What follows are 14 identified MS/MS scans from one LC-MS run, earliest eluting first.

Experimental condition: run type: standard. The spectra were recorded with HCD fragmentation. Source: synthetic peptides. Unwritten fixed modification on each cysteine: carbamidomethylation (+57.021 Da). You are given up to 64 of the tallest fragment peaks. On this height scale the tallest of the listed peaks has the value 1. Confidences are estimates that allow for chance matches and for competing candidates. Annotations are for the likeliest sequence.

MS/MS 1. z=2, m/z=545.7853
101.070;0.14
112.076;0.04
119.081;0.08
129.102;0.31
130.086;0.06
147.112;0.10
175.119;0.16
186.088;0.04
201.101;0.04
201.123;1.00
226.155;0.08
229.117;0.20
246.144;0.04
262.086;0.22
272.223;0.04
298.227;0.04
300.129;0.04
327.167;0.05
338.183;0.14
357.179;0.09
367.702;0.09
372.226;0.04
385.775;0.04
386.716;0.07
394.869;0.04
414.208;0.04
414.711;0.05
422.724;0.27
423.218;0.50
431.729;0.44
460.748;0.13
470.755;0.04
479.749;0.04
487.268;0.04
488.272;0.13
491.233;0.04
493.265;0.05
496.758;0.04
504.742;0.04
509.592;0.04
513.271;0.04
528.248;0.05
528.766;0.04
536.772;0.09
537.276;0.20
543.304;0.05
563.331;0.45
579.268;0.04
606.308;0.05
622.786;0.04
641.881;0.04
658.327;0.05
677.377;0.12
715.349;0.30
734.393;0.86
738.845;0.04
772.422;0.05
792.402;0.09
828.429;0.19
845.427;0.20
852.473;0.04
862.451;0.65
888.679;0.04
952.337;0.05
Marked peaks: 175.119 [y1 +R] | 338.183 [y2 +Y] | 563.331 [y4 +PK] | 677.377 [y5 +N] | 734.393 [y6 +G] | 367.702 [y6(2+)] | 862.451 [y7 +Q] | 431.729 [y7(2+)] | 488.272 [y8(2+) +I] | 229.117 [b2 +DI] | 357.179 [b3 +Q] | 528.248 [b5 +GN] | 845.427 [y7-NH3] | 423.218 [y7-NH3(2+)] | 201.123 [a2] | 536.772 [p-H2O(2+)] | 537.276 [p-NH3(2+)] | 186.088 [internal QG] | 226.155 [internal PK] | 300.129 [internal QGN] | 101.070 [Q immonium]
Assignment: DIQGNPKYR
Estimated probability: 99%
Elemental formula: C47H75N15O15

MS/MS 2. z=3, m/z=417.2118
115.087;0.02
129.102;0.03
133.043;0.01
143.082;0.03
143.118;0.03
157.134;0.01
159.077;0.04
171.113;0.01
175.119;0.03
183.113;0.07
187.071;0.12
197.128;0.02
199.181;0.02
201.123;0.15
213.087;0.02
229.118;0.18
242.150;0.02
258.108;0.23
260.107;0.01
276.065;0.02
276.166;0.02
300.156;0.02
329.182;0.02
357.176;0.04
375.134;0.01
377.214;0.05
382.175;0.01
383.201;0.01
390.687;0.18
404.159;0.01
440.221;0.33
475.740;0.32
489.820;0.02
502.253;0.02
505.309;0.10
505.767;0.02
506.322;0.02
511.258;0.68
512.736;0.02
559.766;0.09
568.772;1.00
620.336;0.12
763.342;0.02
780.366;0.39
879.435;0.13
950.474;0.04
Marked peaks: 175.119 [y1 +R] | 276.166 [y2 +T] | 377.214 [y3 +T] | 505.309 [y4 +K] | 620.336 [y5 +D] | 780.366 [y6 +C] | 390.687 [y6(2+)] | 879.435 [y7 +V] | 440.221 [y7(2+)] | 950.474 [y8 +A] | 475.740 [y8(2+)] | 511.258 [y9(2+) +A] | 568.772 [y10(2+) +D] | 229.118 [b2 +ID] | 300.156 [b3 +A] | 763.342 [y6-NH3] | 382.175 [y6-NH3(2+)] | 502.253 [y9-H2O(2+)] | 559.766 [y10-H2O(2+)] | 201.123 [a2] | 115.087 [internal AA-CO] | 143.082 [internal AA] | 143.118 [internal AV-CO] | 159.077 [internal DA-CO] | 171.113 [internal AV] | 187.071 [internal DA] | 242.150 [internal AAV] | 258.108 [internal DAA] | 260.107 [internal VC] | 276.065 [internal CD] | 357.176 [internal DAAV] | 375.134 [internal VCD] | 404.159 [internal CDK] | 133.043 [C(cam) immonium]
Assignment: IDAAVCDKTTR
Estimated probability: 99%
Elemental formula: C50H88N16O19S

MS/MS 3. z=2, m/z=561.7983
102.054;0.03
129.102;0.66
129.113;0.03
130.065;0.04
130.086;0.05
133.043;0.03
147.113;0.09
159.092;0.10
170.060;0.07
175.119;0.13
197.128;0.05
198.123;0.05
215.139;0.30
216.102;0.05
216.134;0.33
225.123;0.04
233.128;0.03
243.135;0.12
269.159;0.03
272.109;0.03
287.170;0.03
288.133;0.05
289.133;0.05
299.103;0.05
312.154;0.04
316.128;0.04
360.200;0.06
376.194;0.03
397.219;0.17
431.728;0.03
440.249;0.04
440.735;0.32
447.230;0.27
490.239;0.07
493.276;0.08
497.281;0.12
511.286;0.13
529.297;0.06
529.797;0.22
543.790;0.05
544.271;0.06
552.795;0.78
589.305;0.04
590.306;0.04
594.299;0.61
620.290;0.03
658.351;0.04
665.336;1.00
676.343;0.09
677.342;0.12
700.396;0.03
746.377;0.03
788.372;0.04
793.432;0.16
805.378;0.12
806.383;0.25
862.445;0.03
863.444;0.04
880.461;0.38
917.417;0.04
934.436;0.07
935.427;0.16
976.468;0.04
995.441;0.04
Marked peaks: 175.119 [y1 +R] | 360.200 [y3 +GQ] | 447.230 [y4 +S] | 594.299 [y5 +F] | 665.336 [y6 +A] | 793.432 [y7 +K] | 397.219 [y7(2+)] | 880.461 [y8 +S] | 440.735 [y8(2+)] | 497.281 [y9(2+) +L] | 243.135 [b2 +EL] | 529.297 [b5 +SKA] | 862.445 [y8-H2O] | 863.444 [y8-NH3] | 431.728 [y8-H2O(2+)] | 225.123 [b2-H2O] | 312.154 [b3-H2O] | 440.249 [b4-H2O] | 511.286 [b5-H2O] | 658.351 [b6-H2O] | 746.377 [b7-NH3] | 102.054 [a1] | 215.139 [a2] | 552.795 [p-H2O(2+)] | 198.123 [internal SK-H2O] | 216.134 [internal SK] | 269.159 [internal SKA-H2O] | 287.170 [internal SKA] | 129.113 [R immonium]
Assignment: ELSKAFSGQR
Estimated probability: 99%
Elemental formula: C48H79N15O16

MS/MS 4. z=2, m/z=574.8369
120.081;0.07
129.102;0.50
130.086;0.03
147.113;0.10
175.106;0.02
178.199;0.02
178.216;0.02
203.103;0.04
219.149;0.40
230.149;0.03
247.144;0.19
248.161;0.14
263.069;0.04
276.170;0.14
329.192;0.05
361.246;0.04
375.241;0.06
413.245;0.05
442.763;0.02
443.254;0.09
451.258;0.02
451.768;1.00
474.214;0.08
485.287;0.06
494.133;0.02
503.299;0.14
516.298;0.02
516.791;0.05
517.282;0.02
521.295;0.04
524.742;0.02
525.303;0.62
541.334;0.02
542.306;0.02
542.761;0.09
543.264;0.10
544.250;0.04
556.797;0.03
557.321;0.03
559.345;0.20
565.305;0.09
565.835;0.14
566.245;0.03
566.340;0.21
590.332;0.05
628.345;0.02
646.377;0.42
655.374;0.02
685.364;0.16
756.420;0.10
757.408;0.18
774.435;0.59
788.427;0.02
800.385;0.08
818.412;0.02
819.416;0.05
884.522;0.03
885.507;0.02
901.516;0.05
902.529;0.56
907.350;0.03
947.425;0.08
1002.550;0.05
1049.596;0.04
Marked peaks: 147.113 [y1 +K] | 248.161 [y2 +T] | 361.246 [y3 +L] | 559.345 [y5 +PT] | 646.377 [y6 +S] | 774.435 [y7 +Q] | 902.529 [y8 +K] | 451.768 [y8(2+)] | 1049.596 [y9 +F] | 525.303 [y9(2+)] | 247.144 [b2 +VF] | 375.241 [b3 +K] | 503.299 [b4 +Q] | 590.332 [b5 +S] | 788.427 [b7 +PT] | 901.516 [b8 +L] | 451.258 [b8(2+)] | 1002.550 [b9 +T] | 129.102 [y1-H2O] | 130.086 [y1-NH3] | 230.149 [y2-H2O] | 541.334 [y5-H2O] | 756.420 [y7-H2O] | 757.408 [y7-NH3] | 884.522 [y8-H2O] | 885.507 [y8-NH3] | 442.763 [y8-H2O(2+)] | 443.254 [y8-NH3(2+)] | 516.298 [y9-H2O(2+)] | 516.791 [y9-NH3(2+)] | 485.287 [b4-H2O] | 219.149 [a2] | 565.835 [p-H2O(2+)] | 276.170 [internal FK] | 120.081 [F immonium]
Assignment: VFKQSPTLTK
Estimated probability: 99%
Elemental formula: C53H89N13O15

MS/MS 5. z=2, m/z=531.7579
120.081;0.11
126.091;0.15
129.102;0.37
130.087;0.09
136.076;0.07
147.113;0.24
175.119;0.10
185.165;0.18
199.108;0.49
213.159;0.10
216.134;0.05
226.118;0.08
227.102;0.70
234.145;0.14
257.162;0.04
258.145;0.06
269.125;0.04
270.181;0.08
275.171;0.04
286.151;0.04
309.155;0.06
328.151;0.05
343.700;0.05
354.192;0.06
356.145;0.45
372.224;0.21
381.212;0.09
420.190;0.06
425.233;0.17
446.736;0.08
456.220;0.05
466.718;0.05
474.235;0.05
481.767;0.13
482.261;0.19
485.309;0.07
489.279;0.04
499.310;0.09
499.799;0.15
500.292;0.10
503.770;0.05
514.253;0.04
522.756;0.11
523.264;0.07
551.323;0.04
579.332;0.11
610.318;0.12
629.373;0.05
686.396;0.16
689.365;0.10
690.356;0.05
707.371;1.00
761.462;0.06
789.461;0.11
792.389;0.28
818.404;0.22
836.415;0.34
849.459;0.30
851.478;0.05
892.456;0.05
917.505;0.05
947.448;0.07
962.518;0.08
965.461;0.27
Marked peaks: 147.113 [y1 +K] | 234.145 [y2 +S] | 381.212 [y3 +F] | 482.261 [y4 +T] | 610.318 [y6 +GA] | 707.371 [y7 +P] | 354.192 [y7(2+)] | 836.415 [y8 +E] | 965.461 [y9 +E] | 227.102 [b2 +PE] | 356.145 [b3 +E] | 129.102 [y1-H2O] | 130.087 [y1-NH3] | 216.134 [y2-H2O] | 689.365 [y7-H2O] | 818.404 [y8-H2O] | 947.448 [y9-H2O] | 199.108 [a2] | 328.151 [a3] | 522.756 [p-H2O(2+)] | 226.118 [internal PGA] | 474.235 [internal PGATF] | 120.081 [F immonium]
Assignment: PEEPGATFSK
Estimated probability: 99%
Elemental formula: C47H71N11O17

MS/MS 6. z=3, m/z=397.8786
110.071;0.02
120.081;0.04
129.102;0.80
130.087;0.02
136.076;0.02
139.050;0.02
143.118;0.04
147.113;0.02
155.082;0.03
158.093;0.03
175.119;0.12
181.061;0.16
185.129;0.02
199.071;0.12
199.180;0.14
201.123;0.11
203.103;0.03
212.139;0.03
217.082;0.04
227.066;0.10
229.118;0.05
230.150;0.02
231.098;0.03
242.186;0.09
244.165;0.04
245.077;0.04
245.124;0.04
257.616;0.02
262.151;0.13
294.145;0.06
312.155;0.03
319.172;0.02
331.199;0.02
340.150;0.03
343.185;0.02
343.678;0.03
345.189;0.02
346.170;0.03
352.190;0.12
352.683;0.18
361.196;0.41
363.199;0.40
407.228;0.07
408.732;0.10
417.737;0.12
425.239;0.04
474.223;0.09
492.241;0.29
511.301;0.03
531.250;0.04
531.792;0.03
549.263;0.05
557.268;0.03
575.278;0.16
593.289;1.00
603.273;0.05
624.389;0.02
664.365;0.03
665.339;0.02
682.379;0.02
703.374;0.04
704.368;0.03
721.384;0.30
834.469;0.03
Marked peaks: 175.119 [y1 +R] | 262.151 [y2 +S] | 363.199 [y3 +T] | 492.241 [y4 +E] | 593.289 [y5 +T] | 721.384 [y6 +K] | 361.196 [y6(2+)] | 834.469 [y7 +I] | 417.737 [y7(2+)] | 531.792 [y9(2+) +DL] | 245.077 [b2 +ED] | 158.093 [y1-NH3] | 245.124 [y2-NH3] | 345.189 [y3-H2O] | 346.170 [y3-NH3] | 575.278 [y5-H2O] | 703.374 [y6-H2O] | 352.190 [y6-H2O(2+)] | 352.683 [y6-NH3(2+)] | 408.732 [y7-H2O(2+)] | 227.066 [b2-H2O] | 340.150 [b3-H2O] | 682.379 [b6-H2O] | 217.082 [a2] | 201.123 [internal DL-CO] | 203.103 [internal TE-CO] | 212.139 [internal KT-H2O] | 229.118 [internal DL] | 230.150 [internal KT] | 231.098 [internal TE] | 242.186 [internal IK]
Assignment: EDLIKTETSR
Estimated probability: 99%
Elemental formula: C49H86N14O20

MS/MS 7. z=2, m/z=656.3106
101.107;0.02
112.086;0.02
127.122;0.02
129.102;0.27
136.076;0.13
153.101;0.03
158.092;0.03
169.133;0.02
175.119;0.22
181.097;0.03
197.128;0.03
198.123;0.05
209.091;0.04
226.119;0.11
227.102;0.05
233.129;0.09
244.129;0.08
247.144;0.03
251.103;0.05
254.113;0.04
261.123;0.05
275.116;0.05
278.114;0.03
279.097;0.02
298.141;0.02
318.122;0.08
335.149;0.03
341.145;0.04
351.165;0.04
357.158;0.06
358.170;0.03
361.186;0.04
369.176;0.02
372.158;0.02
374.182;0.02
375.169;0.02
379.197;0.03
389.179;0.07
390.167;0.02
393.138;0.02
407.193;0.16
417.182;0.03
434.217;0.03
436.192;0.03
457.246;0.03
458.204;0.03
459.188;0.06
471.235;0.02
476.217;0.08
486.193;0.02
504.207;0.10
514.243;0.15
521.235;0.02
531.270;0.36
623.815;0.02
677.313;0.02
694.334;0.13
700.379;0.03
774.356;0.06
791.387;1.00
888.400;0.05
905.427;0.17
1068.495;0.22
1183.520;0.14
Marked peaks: 175.119 [y1 +R] | 335.149 [y2 +C] | 434.217 [y3 +V] | 531.270 [y4 +P] | 694.334 [y5 +Y] | 791.387 [y6 +P] | 905.427 [y7 +N] | 1068.495 [y8 +Y] | 1183.520 [y9 +D] | 244.129 [b2 +KD] | 407.193 [b3 +Y] | 521.235 [b4 +N] | 158.092 [y1-NH3] | 318.122 [y2-NH3] | 514.243 [y4-NH3] | 677.313 [y5-NH3] | 774.356 [y6-NH3] | 888.400 [y7-NH3] | 226.119 [b2-H2O] | 227.102 [b2-NH3] | 389.179 [b3-H2O] | 390.167 [b3-NH3] | 504.207 [b4-NH3] | 101.107 [a1] | 379.197 [a3] | 169.133 [internal PV-CO] | 197.128 [internal PV] | 233.129 [internal PY-CO] | 251.103 [internal DY-CO] | 261.123 [internal PY] | 278.114 [internal YN] | 279.097 [internal DY] | 357.158 [internal PVC] | 375.169 [internal YNP] | 393.138 [internal DYN] | 457.246 [internal PYPV] | 112.086 [R-NH3 immonium] | 136.076 [Y immonium]
Assignment: KDYNPYPVCR
Estimated probability: 99%
Elemental formula: C58H86N16O17S

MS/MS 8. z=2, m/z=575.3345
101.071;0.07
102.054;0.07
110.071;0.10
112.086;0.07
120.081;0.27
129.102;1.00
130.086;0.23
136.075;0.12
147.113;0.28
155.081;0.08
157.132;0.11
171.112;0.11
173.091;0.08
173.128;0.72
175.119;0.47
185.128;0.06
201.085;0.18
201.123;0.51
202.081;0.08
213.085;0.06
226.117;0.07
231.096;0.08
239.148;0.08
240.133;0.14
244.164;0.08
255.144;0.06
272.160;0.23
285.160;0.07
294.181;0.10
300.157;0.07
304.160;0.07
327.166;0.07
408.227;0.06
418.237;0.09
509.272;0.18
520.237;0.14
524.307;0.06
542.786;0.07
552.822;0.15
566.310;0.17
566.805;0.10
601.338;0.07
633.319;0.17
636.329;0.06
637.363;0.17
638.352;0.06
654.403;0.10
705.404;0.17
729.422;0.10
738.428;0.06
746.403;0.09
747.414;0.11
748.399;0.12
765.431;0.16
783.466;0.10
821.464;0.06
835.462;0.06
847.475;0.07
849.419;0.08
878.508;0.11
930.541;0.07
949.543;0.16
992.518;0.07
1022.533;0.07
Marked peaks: 147.113 [y1 +K] | 294.181 [y2 +F] | 408.227 [y3 +N] | 509.272 [y4 +T] | 637.363 [y5 +K] | 765.431 [y6 +Q] | 878.508 [y7 +L] | 949.543 [y8 +A] | 201.123 [b2 +SL] | 272.160 [b3 +A] | 129.102 [y1-H2O] | 130.086 [y1-NH3] | 747.414 [y6-H2O] | 748.399 [y6-NH3] | 173.128 [a2] | 244.164 [a3] | 101.071 [Q immonium] | 120.081 [F immonium]
Assignment: SLALQKTNFK
Estimated probability: 99%
Elemental formula: C52H88N14O15

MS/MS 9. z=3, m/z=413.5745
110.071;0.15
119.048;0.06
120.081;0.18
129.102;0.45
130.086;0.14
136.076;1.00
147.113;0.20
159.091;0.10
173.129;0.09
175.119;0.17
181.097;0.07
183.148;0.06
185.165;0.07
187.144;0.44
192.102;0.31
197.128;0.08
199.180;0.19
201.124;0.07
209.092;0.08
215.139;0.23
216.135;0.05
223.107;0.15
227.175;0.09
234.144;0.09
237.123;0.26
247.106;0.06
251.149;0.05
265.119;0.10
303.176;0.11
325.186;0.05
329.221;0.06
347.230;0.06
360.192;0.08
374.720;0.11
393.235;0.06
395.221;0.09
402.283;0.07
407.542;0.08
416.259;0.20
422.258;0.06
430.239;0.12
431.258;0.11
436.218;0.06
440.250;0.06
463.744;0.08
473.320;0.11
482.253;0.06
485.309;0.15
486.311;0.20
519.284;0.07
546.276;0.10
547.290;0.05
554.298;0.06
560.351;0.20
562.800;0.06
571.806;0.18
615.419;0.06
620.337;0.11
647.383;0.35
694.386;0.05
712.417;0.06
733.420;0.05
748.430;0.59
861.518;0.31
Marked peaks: 147.113 [y1 +K] | 402.283 [y3 +VR] | 473.320 [y4 +A] | 560.351 [y5 +S] | 647.383 [y6 +S] | 748.430 [y7 +T] | 374.720 [y7(2+)] | 861.518 [y8 +L] | 431.258 [y8(2+)] | 265.119 [b2 +YT] | 129.102 [y1-H2O] | 130.086 [y1-NH3] | 422.258 [y8-H2O(2+)] | 247.106 [b2-H2O] | 360.192 [b3-H2O] | 237.123 [a2] | 187.144 [internal TI-CO] | 197.128 [internal TI-H2O] | 199.180 [internal IL-CO] | 215.139 [internal TI] | 227.175 [internal IL] | 136.076 [Y immonium]
Assignment: YTILTSSAVRK
Estimated probability: 99%
Elemental formula: C55H95N15O17

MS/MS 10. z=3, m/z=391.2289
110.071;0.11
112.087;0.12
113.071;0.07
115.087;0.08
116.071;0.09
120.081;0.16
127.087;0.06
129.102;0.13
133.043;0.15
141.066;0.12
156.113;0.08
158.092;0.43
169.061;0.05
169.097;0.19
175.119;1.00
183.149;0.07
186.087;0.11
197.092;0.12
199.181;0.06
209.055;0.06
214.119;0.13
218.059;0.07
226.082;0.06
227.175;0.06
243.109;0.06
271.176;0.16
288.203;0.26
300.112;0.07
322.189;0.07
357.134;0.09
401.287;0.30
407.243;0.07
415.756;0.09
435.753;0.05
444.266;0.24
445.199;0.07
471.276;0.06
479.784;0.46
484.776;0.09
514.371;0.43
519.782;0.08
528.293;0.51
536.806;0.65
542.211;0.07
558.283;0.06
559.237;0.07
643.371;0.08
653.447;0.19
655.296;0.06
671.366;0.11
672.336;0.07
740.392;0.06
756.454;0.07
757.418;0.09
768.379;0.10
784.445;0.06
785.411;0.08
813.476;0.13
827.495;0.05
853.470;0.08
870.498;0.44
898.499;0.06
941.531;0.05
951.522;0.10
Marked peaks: 175.119 [y1 +R] | 288.203 [y2 +L] | 401.287 [y3 +L] | 514.371 [y4 +L] | 415.756 [y6(2+) +CR] | 444.266 [y7(2+) +G] | 479.784 [y8(2+) +A] | 536.806 [y9(2+) +N] | 214.119 [b2 +VN] | 158.092 [y1-NH3] | 271.176 [y2-NH3] | 653.447 [y5-NH3] | 813.476 [y6-NH3] | 407.243 [y6-NH3(2+)] | 870.498 [y7-NH3] | 435.753 [y7-NH3(2+)] | 941.531 [y8-NH3] | 471.276 [y8-NH3(2+)] | 528.293 [y9-NH3(2+)] | 197.092 [b2-NH3] | 186.087 [internal NA] | 199.181 [internal LL-CO] | 218.059 [internal GC] | 227.175 [internal LL] | 243.109 [internal NAG] | 445.199 [internal AGCR] | 112.087 [R-NH3 immonium] | 133.043 [C(cam) immonium]
Assignment: VNAGCRLLLR
Estimated probability: 99%
Elemental formula: C49H90N18O13S

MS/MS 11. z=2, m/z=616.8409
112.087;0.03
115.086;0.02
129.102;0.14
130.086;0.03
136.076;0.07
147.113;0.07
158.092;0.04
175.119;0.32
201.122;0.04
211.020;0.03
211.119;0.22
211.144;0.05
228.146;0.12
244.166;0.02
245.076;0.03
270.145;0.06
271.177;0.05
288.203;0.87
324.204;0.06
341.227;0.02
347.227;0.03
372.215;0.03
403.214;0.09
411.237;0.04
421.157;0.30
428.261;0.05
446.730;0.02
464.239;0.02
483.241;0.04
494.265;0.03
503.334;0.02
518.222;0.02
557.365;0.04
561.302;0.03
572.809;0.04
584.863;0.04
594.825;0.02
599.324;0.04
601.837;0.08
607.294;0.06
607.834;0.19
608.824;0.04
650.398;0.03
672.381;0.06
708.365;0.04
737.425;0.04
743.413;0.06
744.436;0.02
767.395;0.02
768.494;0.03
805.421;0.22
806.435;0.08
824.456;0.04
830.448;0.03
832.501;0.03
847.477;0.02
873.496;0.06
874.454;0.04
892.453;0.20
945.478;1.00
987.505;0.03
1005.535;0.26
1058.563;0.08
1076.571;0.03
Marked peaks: 175.119 [y1 +R] | 288.203 [y2 +I] | 561.302 [y5 +ASD] | 708.365 [y6 +F] | 805.421 [y7 +P] | 403.214 [y7(2+)] | 892.453 [y8 +S] | 446.730 [y8(2+)] | 1005.535 [y9 +I] | 228.146 [b2 +AR] | 341.227 [b3 +I] | 428.261 [b4 +S] | 672.381 [b6 +PF] | 743.413 [b7 +A] | 372.215 [b7(2+)] | 830.448 [b8 +S] | 945.478 [b9 +D] | 1058.563 [b10 +I] | 158.092 [y1-NH3] | 271.177 [y2-NH3] | 494.265 [y9-H2O(2+)] | 572.809 [y10-NH3(2+)] | 211.119 [b2-NH3] | 324.204 [b3-NH3] | 411.237 [b4-NH3] | 464.239 [b9-H2O(2+)] | 607.834 [p-H2O(2+)] | 201.122 [internal IS] | 518.222 [internal PFASD] | 112.087 [R-NH3 immonium]
Assignment: ARISPFASDIR
Estimated probability: 99%
Elemental formula: C54H89N17O16

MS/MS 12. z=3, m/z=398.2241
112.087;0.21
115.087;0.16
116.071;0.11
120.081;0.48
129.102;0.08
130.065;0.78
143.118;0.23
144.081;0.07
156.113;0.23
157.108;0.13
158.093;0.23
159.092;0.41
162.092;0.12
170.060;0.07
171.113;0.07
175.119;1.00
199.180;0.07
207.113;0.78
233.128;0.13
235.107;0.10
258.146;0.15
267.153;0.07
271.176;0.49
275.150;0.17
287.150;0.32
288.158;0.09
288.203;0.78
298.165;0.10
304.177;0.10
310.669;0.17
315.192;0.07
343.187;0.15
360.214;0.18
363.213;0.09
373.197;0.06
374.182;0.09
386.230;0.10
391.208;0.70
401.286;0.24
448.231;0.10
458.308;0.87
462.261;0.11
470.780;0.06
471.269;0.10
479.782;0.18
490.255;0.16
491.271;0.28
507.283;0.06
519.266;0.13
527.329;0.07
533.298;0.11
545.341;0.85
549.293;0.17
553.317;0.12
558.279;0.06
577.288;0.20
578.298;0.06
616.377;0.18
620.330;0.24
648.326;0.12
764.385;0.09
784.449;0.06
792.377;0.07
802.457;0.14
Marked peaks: 175.119 [y1 +R] | 288.203 [y2 +L] | 401.286 [y3 +I] | 458.308 [y4 +G] | 545.341 [y5 +S] | 616.377 [y6 +A] | 802.457 [y7 +W] | 479.782 [y8(2+) +R] | 553.317 [y9(2+) +F] | 235.107 [b2 +SF] | 391.208 [b3 +R] | 577.288 [b4 +W] | 648.326 [b5 +A] | 792.377 [b7 +SG] | 157.108 [y1-H2O] | 158.093 [y1-NH3] | 271.176 [y2-NH3] | 527.329 [y5-H2O] | 784.449 [y7-H2O] | 470.780 [y8-H2O(2+)] | 471.269 [y8-NH3(2+)] | 373.197 [b3-H2O] | 374.182 [b3-NH3] | 207.113 [a2] | 363.213 [a3] | 549.293 [a4] | 620.330 [a5] | 764.385 [a7] | 143.118 [internal GI-CO] | 171.113 [internal GI] | 258.146 [internal SGI] | 304.177 [internal FR] | 315.192 [internal RW-CO] | 343.187 [internal RW] | 490.255 [internal FRW] | 112.087 [R-NH3 immonium] | 120.081 [F immonium] | 159.092 [W immonium]
Assignment: SFRWASGILR
Estimated probability: 99%
Elemental formula: C55H85N17O13

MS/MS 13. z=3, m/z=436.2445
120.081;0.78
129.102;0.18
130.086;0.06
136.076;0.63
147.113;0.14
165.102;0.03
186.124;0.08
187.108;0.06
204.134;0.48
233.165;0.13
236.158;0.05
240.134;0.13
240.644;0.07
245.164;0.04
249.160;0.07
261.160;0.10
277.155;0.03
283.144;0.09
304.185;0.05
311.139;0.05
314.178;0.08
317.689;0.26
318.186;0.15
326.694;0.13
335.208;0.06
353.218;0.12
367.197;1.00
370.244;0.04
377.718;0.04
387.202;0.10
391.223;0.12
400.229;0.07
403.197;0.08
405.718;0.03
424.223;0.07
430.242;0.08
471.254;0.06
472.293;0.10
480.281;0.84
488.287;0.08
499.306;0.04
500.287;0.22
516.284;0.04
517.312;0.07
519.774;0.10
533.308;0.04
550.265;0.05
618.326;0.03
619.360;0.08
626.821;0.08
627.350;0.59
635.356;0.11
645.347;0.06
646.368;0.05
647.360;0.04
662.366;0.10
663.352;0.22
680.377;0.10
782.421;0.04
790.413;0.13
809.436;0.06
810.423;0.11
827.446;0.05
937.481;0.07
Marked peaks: 147.113 [y1 +K] | 204.134 [y2 +G] | 367.197 [y3 +Y] | 480.281 [y4 +L] | 240.644 [y4(2+)] | 627.350 [y5 +F] | 314.178 [y5(2+)] | 790.413 [y6 +Y] | 937.481 [y7 +F] | 370.244 [b3 +QKI] | 517.312 [b4 +F] | 680.377 [b5 +Y] | 827.446 [b6 +F] | 129.102 [y1-H2O] | 130.086 [y1-NH3] | 186.124 [y2-H2O] | 187.108 [y2-NH3] | 240.134 [b2-NH3] | 120.081 [b2-H2O(2+)] | 353.218 [b3-NH3] | 499.306 [b4-H2O] | 500.287 [b4-NH3] | 662.366 [b5-H2O] | 663.352 [b5-NH3] | 809.436 [b6-H2O] | 810.423 [b6-NH3] | 430.242 [p-H2O(3+)] | 233.165 [internal IF-CO] | 249.160 [internal LY-CO] | 261.160 [internal IF] | 277.155 [internal LY] | 283.144 [internal FY-CO] | 311.139 [internal FY] | 424.223 [internal IFY] | 136.076 [Y immonium]
Assignment: QKIFYFLYGK
Estimated probability: 99%
Elemental formula: C67H95N13O14

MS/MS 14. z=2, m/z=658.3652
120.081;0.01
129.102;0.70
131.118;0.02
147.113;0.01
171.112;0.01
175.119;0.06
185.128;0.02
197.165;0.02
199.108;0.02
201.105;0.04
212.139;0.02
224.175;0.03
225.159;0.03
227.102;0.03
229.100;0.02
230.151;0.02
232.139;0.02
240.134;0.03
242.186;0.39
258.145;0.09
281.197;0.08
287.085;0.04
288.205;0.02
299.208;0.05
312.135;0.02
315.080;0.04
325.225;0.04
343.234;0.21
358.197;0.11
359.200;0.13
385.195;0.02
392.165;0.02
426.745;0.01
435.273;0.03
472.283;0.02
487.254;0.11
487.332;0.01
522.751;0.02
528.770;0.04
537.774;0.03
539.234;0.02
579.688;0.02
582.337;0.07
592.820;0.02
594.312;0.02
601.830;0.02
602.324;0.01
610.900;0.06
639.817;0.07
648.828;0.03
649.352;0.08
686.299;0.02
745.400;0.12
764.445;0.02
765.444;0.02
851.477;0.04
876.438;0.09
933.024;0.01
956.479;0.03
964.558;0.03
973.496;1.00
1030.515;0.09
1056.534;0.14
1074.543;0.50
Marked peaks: 175.119 [y1 +R] | 288.205 [y2 +L] | 435.273 [y3 +F] | 582.337 [y4 +F] | 745.400 [y5 +Y] | 876.438 [y6 +M] | 973.496 [y7 +P] | 487.254 [y7(2+)] | 1074.543 [y8 +T] | 537.774 [y8(2+)] | 601.830 [y9(2+) +K] | 242.186 [b2 +LK] | 343.234 [b3 +T] | 956.479 [y7-NH3] | 1056.534 [y8-H2O] | 528.770 [y8-H2O(2+)] | 592.820 [y9-H2O(2+)] | 224.175 [b2-H2O] | 225.159 [b2-NH3] | 325.225 [b3-H2O] | 649.352 [p-H2O(2+)] | 171.112 [internal TP-CO] | 199.108 [internal TP] | 201.105 [internal PM-CO] | 212.139 [internal KT-H2O] | 229.100 [internal PM] | 230.151 [internal KT] | 392.165 [internal PMY] | 539.234 [internal PMYF] | 686.299 [internal PMYFF] | 120.081 [F immonium]
Assignment: LKTPMYFFLR
Estimated probability: 99%
Elemental formula: C65H98N14O13S